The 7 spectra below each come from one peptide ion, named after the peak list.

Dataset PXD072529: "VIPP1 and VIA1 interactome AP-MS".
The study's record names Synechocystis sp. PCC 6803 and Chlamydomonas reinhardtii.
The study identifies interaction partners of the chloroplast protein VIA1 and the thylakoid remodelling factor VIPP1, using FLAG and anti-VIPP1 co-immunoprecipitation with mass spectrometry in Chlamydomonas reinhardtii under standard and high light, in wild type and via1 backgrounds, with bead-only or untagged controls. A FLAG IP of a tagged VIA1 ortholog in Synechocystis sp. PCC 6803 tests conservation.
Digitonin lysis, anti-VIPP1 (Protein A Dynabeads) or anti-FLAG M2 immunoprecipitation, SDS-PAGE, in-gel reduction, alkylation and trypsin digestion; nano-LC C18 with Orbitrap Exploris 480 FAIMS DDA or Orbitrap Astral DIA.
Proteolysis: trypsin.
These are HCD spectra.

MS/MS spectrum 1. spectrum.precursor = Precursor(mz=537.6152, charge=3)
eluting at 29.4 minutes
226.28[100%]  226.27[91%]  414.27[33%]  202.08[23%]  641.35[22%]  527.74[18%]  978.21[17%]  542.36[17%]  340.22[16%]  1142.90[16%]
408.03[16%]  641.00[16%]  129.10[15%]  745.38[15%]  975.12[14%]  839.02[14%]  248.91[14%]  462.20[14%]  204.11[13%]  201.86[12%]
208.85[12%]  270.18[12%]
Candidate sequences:
#1 SNQDTC[Carbamidomethyl]LIHKPAVK	90%
Modifications: carbamidomethylation on C6 | Molecular formula: C68H115N21O22S | Calculated mass: 1609.8246 Da | Precursor mass error: -0.5 ppm | Explained intensity: 24% | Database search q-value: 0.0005
Peak labels:
- 129.10: y1-H2O+
- 202.08: b2+
- 340.22: y6++
- 414.27: y4+
- 542.36: y5+
- 641.35: y11++

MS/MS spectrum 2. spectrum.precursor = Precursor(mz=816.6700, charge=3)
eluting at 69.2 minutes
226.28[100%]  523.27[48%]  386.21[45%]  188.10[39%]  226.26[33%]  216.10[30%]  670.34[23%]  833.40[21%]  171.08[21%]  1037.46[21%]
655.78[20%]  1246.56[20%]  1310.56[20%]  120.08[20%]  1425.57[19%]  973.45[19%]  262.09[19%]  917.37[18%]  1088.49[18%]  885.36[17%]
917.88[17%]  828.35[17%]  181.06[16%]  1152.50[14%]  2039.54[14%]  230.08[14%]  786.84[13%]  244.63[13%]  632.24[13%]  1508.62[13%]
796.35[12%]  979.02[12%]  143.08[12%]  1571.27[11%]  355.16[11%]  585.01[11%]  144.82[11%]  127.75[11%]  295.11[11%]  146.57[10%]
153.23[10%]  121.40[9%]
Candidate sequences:
#1 NTNDGINM[Oxidation]FDGTDGM[Oxidation]YFHGGPR	99%
Modifications: oxidation on M8 and oxidation on M15 | Molecular formula: C102H146N30O37S2 | Calculated mass: 2446.9907 Da | Precursor mass error: -1.0 ppm | Explained intensity: 53% | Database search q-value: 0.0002
Peak labels:
- 120.08: imm(F)
- 188.10: a2+
- 216.10: b2+
- 230.08: internal ND
- 262.09: internal NM[Oxidation]
- 295.11: internal M[Oxidation]F
- 386.21: y4+
- 523.27: y5+
- 655.78: y12++
- 670.34: y6+
- 786.84: y14++
- 833.40: y7+
- 885.36: y16-CH4SO++
- 917.37: y16++
- 1037.46: y9+
- 1088.49: y10-CH4SO+
- 1152.50: y10+
- 1246.56: y12-CH4SO+
- 1310.56: y12+
- 1425.57: y13+

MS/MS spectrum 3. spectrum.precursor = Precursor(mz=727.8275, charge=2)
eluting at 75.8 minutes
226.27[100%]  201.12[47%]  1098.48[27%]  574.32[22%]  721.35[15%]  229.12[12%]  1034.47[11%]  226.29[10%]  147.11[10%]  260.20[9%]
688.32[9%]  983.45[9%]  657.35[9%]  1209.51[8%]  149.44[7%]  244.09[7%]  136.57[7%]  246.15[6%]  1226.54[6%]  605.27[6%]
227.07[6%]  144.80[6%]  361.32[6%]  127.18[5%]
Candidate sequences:
#1 DLQDDFM[Oxidation]GGAEIK	99%
Modifications: oxidation on M7 | Molecular formula: C61H95N15O24S | Calculated mass: 1453.6395 Da | Precursor mass error: +0.6 ppm | Explained intensity: 51% | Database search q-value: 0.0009
Peak labels:
- 147.11: y1+
- 201.12: a2+
- 229.12: b2+
- 244.09: internal QD
- 260.20: y2+
- 574.32: y6+
- 721.35: y7+
- 983.45: y9+
- 1034.47: y10-CH4SO+
- 1098.48: y10+
- 1209.51: y11-NH3+
- 1226.54: y11+

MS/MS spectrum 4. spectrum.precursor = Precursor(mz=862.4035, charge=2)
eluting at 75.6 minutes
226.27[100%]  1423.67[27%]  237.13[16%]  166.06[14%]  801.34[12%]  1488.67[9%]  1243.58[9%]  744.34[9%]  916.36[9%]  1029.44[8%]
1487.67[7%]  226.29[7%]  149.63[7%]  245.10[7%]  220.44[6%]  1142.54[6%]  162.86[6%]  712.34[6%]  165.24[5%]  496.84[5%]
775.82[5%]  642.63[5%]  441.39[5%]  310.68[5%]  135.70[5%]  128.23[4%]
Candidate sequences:
#1 VHPM[Oxidation]TLLDAMC[Carbamidomethyl]TYR	90%
Modifications: oxidation on M4 and carbamidomethylation on C11 | Molecular formula: C73H118N20O22S3 | Calculated mass: 1722.7892 Da | Precursor mass error: +1.9 ppm | Explained intensity: 39% | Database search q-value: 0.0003
Peak labels:
- 237.13: b2+
- 712.34: y12-CH4SO++
- 744.34: y12++
- 801.34: y6+
- 916.36: y7+
- 1029.44: y8+
- 1142.54: y9+
- 1243.58: y10+
- 1423.67: y12-CH4SO+
- 1487.67: y12+
- 1488.67: y12+ iso1

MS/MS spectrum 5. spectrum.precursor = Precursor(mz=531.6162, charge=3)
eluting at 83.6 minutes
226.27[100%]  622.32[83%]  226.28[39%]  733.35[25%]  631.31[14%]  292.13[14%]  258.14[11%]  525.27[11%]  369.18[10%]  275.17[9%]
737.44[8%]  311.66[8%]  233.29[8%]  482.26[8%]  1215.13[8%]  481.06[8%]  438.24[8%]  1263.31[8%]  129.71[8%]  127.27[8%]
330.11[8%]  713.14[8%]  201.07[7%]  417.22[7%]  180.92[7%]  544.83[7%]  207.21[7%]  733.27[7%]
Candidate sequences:
#1 MSELGLLVQPSYQK	90%
Modifications: none | Molecular formula: C71H117N17O22S | Calculated mass: 1591.8280 Da | Precursor mass error: -0.8 ppm | Explained intensity: 44% | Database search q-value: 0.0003
Peak labels:
- 201.07: b2-H2O+
- 258.14: y2-NH3+
- 275.17: y2+
- 292.13: internal YQ
- 311.66: y5++
- 330.11: b3-H2O+
- 438.24: y3+
- 525.27: y4+
- 622.32: y5+
- 631.31: b6+
- 733.35: y6-NH3+

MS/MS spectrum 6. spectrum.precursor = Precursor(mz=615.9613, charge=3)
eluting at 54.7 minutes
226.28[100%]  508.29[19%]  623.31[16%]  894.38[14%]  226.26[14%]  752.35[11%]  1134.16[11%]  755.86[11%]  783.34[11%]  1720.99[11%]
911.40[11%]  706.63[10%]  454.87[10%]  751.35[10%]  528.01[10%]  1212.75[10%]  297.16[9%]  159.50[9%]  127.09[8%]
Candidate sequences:
#1 VMSHPQALAQC[Carbamidomethyl]DGYLR	90%
Modifications: carbamidomethylation on C11 | Molecular formula: C78H124N24O24S2 | Calculated mass: 1844.8662 Da | Precursor mass error: -2.2 ppm | Explained intensity: 33% | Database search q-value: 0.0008
Peak labels:
- 297.16: internal PQA
- 508.29: y4+
- 623.31: y5+
- 751.35: b7+
- 755.86: y13-H2O++
- 783.34: y6+
- 894.38: y7-NH3+
- 911.40: y7+

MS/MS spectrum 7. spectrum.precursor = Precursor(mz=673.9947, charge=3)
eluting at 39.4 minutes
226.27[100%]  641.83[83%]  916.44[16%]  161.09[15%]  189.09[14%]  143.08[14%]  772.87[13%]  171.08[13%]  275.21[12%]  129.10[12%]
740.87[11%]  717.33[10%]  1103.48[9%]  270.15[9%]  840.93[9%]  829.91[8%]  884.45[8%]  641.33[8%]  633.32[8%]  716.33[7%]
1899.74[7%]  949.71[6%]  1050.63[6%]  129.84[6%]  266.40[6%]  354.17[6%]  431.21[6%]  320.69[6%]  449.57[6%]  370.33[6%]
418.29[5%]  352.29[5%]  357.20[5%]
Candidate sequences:
#1 STSSLLTNIHM[Oxidation]DQGEDKK	90%
Modifications: oxidation on M11 | Molecular formula: C82H138N24O33S | Calculated mass: 2018.9579 Da | Precursor mass error: +2.2 ppm | Explained intensity: 29% | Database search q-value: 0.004
Peak labels:
- 129.10: y1-H2O+
- 161.09: a2+
- 171.08: b2-H2O+
- 189.09: b2+
- 275.21: y2+
- 716.33: y12++
- 740.87: y13-CH4SO++
- 772.87: y13++
- 884.45: y16-CH4SO++
- 916.44: y16++
- 1103.48: y9+